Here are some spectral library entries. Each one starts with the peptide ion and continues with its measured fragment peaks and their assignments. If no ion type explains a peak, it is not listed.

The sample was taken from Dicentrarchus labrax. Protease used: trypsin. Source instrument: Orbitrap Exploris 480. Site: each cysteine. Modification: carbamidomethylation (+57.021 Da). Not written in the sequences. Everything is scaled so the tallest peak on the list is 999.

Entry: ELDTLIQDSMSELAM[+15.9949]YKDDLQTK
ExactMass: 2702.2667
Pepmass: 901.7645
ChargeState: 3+
x: [129.102,136.076,147.113,215.140,225.124,243.134,248.163,330.168,340.149,441.198,459.209,489.309,554.284,572.292,847.454,888.416,945.926,1001.454,1009.960,1034.508,1066.516,1157.552,1164.597,1228.597,1557.743]
h: [631,666,247,999,319,244,291,187,189,596,266,172,251,236,163,176,252,327,352,207,361,180,201,259,150]
annotation: ["y1-H2O","Y immonium","y1","a2","b2-H2O","b2","y2","a3","b3-H2O","b4-H2O","b4","y4","b5-H2O","b5","y7","y15^2+","y16^2+","y17-NH3^2+","y17^2+","y18-CH4SO^2+","y18^2+","y9","y10-CH4SO","y10","y13"]
Match confidence: high, 99%

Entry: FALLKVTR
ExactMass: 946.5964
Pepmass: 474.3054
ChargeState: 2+
x: [120.081,157.133,158.093,175.119,185.128,191.118,219.113,242.186,252.170,276.167,308.711,314.187,332.197,365.254,375.236,400.771,503.331,616.415,729.499,800.535]
h: [999,70,42,195,56,424,616,89,48,59,91,40,222,224,221,348,624,651,408,141]
annotation: ["F immonium","AL-CO internal","y1-NH3","y1","AL internal","a2","b2","LK internal","y4^2+","y2","y5^2+","b3-H2O","b3","y6^2+","y3","y7^2+","y4","y5","y6","y7"]
Match confidence: high, 99%

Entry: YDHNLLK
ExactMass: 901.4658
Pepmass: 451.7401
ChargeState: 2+
x: [129.102,130.086,136.075,147.113,200.139,228.134,242.186,251.102,260.196,279.096,312.695,341.219,361.202,365.193,367.136,370.208,373.280,398.146,416.157,442.737,443.231,470.297,478.275,480.219,487.323,502.204,512.187,530.198,615.288,624.382,625.273,626.262,643.281,728.375,738.361,739.411,756.367]
h: [478,464,999,602,32,42,22,144,122,66,315,26,32,133,97,197,40,31,97,57,52,24,68,135,133,32,35,262,125,253,66,81,381,24,22,254,82]
annotation: ["y1-H2O","y1-NH3","Y immonium","y1","NL-CO internal","NL internal","y2-H2O","a2","y2","b2","y5^2+","NLL internal","y6-H2O^2+","HNL internal","DHN internal","y6^2+","y3","b3-H2O","b3","precursor-H2O^2+","precursor-NH3^2+","y4-NH3","HNLL internal","DHNL internal","y4","a4","b4-H2O","b4","a5","y5","b5-H2O","b5-NH3","b5","a6","b6-H2O","y6","b6"]
Match confidence: high, 99%